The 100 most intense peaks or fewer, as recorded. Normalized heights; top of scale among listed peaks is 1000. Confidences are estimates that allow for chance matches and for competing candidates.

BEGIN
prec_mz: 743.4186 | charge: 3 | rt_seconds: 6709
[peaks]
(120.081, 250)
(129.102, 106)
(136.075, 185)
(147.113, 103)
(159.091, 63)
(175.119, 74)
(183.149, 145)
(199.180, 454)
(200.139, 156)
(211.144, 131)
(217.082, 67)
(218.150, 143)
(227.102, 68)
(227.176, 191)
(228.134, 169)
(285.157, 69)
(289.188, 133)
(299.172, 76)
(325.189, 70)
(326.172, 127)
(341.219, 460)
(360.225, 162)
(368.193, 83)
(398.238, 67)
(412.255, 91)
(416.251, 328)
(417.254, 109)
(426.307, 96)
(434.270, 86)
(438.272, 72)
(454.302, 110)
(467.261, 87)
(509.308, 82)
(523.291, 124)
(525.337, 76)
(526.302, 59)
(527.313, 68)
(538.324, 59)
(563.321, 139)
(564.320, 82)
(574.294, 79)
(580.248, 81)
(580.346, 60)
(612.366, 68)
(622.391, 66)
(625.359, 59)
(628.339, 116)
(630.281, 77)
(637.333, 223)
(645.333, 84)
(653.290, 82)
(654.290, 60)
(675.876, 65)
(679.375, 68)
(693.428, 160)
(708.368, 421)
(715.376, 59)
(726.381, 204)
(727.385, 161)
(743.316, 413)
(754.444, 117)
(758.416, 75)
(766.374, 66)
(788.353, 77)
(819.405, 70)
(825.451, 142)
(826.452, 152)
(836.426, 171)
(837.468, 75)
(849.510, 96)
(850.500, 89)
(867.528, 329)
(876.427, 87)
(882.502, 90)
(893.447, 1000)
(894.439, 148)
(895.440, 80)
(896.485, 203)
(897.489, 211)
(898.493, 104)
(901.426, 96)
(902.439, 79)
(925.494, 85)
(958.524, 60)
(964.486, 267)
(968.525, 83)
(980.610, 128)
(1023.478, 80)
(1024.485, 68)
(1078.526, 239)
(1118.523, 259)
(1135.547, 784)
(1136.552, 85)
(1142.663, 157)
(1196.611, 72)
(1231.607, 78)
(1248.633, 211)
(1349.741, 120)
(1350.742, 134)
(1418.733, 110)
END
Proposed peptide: IINIASVVGLIGNAGQANYAAAK (confidence 99%)
Formula: C99H166N28O30
Explained intensity: 54%
Bonds covered: 20 of 22
Protein's organism: Pisum sativum
Observed mass: 2227.234 Da
Residues whose order the peaks leave open: none
Interpreted peaks:
- 129.102: y1-H2O
- 136.075: immonium Y
- 147.113: y1
- 199.180: a2
- 200.139: y2-H2O
- 218.150: y2
- 227.176: b2
- 228.134: internal IN
- 285.157: internal IGN
- 289.188: y3
- 299.172: internal NIA
- 341.219: b3
- 360.225: y4
- 398.238: internal LIGN
- 412.255: internal INIA
- 426.307: a4
- 454.302: b4
- 523.291: y5
- 525.337: b5
- 612.366: b6
- 637.333: y6
- 693.428: b7-H2O
- 708.368: y7
- 819.405: y8-NH3
- 836.426: y8
- 850.500: b9-NH3
- 867.528: b9
- 876.427: y9-NH3
- 893.447: y9
- 964.486: y10
- 980.610: b10
- 1078.526: y11
- 1118.523: y12-NH3
- 1135.547: y12
- 1136.552: y12 13C
- 1231.607: y13-NH3
- 1248.633: y13
- 1418.733: y15

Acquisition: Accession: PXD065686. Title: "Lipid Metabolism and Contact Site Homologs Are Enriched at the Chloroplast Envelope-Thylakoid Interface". Source organism: Lathyrus oleraceus. Recorded for this sample: material: chloroplast membrane fraction; extract: sucrose gradient membrane fraction, in-gel tryptic digest. The proteins were cleaved with trypsin. The instrument was Orbitrap Eclipse.